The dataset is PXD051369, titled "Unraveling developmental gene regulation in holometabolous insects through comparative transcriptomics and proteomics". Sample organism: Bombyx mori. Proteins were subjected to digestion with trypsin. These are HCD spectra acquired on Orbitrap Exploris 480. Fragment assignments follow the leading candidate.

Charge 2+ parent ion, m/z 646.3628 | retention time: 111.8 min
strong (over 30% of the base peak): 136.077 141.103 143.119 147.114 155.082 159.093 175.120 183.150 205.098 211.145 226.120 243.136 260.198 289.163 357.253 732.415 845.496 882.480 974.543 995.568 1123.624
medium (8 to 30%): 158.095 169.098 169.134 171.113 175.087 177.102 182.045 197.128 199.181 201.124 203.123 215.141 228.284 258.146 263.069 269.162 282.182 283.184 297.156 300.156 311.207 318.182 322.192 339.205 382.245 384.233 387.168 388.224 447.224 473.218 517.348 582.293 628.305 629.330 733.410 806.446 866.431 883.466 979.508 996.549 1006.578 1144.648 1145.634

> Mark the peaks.
- 147.114: y(1) +K
- 260.198: y(2) +L
- 357.253: y(3) +P
- 882.480: y(7)
- 995.568: y(8) +L
- 1123.624: y(10) +GA
- 169.098: b(2) +AP
- 226.120: b(3) +G
- 297.156: b(4) +A
- 141.103: a(2)
- 269.162: a(4)
- 339.205: int(QPL)
- 136.077: Imm-Y

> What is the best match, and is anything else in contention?
1) APGALSFYQPLK | 99%

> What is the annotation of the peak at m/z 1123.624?
The ion y(10) accounts for m/z 1123.624: the last 10 residues (GALSFYQPLK), charge 1+.

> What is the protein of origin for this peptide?
Vitellogenin (VG, Q27309), residues 1422 to 1433 (other genes whose proteins hold it: 1).

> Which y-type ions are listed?
y1, y2, y3, y7, y8 and y10.

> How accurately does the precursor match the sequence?
Compared with the calculated m/z (646.3559), the error amounts to +10.7 ppm.